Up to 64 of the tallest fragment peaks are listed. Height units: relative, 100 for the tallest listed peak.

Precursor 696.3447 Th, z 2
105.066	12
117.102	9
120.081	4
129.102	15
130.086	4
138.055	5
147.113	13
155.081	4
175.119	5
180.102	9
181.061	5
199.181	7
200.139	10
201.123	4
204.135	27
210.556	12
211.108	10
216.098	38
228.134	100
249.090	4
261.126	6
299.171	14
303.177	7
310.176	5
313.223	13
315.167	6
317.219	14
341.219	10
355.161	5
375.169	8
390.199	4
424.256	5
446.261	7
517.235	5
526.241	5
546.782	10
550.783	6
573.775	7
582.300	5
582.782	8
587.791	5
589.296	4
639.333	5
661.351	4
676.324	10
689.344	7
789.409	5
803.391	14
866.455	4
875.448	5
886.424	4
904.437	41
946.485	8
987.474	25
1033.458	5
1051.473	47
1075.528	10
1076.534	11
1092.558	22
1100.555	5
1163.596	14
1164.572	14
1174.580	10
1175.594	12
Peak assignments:
129.10: y1-H2O
130.09: y1-NH3
147.11: y1
200.14: a3
204.14: y2
216.10: internal TN
228.13: b3
249.09: internal M(ox)T
261.13: internal IM(ox)
313.22: a4
317.22: y3
341.22: b4
424.26: b5-CH4SO
446.26: y4
517.24: y9-H2O^2+
526.24: y9^2+
550.78: y10-CH4SO^2+
573.78: y10-H2O^2+
582.78: y10^2+
589.30: b6
689.34: y6
803.39: y7
886.42: y8-H2O
904.44: y8
987.47: y9-CH4SO
1033.46: y9-H2O
1051.47: y9
1100.56: y10-CH4SO
Potential peptides:
  GGLIM(ox)TNNEELGK (confidence 99%)
Chemical formula: C57H98N16O22S; Calculated monoisotopic mass: 1390.6762 Da; Matched intensity: 61%; Bond coverage: 9 of 12; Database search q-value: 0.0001; From protein: Serine hydroxymethyltransferase (glyA, P77962); Species: Synechocystis sp.; Precursor neutral mass: 1390.675 Da

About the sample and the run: Organism(s): Synechocystis sp. PCC 6803 substr. GT-I. Recorded for this sample: strain: PCC 6803 substrain GT-I; material: cells; medium: BG-11; setting: turbidostat photobioreactor, artificial day-night light regime, 7% CO2. The proteins underwent trypsin digestion. Note that the data were acquired on Q Exactive HF with HCD fragmentation.